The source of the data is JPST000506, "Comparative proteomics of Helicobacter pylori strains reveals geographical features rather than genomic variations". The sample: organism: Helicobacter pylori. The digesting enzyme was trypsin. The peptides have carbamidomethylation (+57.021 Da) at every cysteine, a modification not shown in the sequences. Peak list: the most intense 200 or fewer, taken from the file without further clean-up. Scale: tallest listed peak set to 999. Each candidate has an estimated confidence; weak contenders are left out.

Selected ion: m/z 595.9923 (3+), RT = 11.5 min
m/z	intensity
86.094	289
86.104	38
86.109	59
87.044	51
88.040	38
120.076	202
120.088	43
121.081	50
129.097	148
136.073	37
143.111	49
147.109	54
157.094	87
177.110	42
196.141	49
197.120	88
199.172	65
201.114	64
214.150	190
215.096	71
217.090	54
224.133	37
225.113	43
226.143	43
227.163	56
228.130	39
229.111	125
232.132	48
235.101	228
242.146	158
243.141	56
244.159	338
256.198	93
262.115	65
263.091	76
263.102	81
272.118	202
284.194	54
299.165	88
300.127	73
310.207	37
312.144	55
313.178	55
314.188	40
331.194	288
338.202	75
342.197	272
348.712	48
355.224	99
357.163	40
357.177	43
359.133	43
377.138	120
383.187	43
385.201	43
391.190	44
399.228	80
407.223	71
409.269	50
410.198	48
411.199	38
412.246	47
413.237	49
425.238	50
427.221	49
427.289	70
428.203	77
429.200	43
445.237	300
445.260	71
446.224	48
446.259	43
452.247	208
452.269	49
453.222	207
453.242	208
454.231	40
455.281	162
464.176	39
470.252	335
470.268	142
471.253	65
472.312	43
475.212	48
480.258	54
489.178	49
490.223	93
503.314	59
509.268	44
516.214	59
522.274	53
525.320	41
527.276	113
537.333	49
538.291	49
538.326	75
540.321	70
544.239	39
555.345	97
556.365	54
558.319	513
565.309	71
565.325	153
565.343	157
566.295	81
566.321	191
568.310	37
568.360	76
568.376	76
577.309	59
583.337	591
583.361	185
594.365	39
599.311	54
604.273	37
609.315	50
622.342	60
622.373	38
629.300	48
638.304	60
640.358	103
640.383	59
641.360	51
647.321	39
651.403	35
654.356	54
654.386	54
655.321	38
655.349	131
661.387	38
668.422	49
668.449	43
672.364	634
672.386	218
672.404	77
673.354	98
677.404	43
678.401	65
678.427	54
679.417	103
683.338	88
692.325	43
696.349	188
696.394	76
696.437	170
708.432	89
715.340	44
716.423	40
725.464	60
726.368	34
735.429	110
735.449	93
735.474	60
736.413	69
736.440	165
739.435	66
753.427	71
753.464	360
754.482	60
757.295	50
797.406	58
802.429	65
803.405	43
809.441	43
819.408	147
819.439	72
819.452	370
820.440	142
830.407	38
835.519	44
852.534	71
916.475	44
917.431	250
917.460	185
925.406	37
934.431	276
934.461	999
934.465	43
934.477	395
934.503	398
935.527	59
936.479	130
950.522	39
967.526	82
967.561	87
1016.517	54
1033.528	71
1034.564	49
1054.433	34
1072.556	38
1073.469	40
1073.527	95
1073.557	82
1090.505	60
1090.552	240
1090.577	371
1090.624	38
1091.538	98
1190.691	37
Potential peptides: {"QILDLIGVDFNLNSPK": "99%"}
Modifications: none
Formula: C81H132N20O25
Calculated monoisotopic mass: 1784.9672 Da
Share of listed intensity explained: 47%
Protein match: DNA polymerase I (polA, Q9ZJE9)
Position in protein: 546-561
Order not shown by the fragments: Q1-I2
Peaks accounted for: y8 at 934.461, y6 at 672.364, b5 at 583.337, y5 at 558.319, b7 at 753.464, y2 at 244.159, y4 at 445.237, Imm-L/I at 86.094, y3 at 331.194, int ILD at 342.197, y8-NH3 at 917.431, y10 at 1090.552, b4-H2O at 452.247, b4-NH3 at 453.242, int GVD at 272.118, b5-NH3 at 566.321, a2 at 214.150, b6 at 696.437, int ILDL at 455.281, b2 at 242.146, b5-H2O at 565.343, b4 at 470.268, y15-H2O++ at 820.440, y6-NH3 at 655.349, int DFN at 377.138, b6-NH3 at 679.417, b3 at 355.224, y10 M+1 at 1091.538, a5 at 555.345, y10-NH3 at 1073.527, int DFNL at 490.223, b7-H2O at 735.449, y3-H2O++ at 157.094, b9 at 967.561, int DF at 263.102, int DLIG at 399.228, y4-NH3 at 428.203, b3-NH3 at 338.202, y7 at 819.439, b8 at 852.534, y9 at 1033.528, y5-H2O at 540.321, b7-NH3 at 736.413, b6-H2O at 678.401, int FN at 262.115, y7-NH3 at 802.429, a7 at 725.464, y3-H2O at 313.178, y9-NH3 at 1016.517, int LIG at 284.194, y6-H2O at 654.356, y1 at 147.109, y4-H2O at 427.221, a6 at 668.422, b8-NH3 at 835.519, y8-H2O at 916.475, int IGVD at 385.201, y4-NH3 M+1 at 429.200, int NL at 228.130, b9-NH3 at 950.522, Imm-D at 88.040, y10-H2O at 1072.556, b2-H2O at 224.133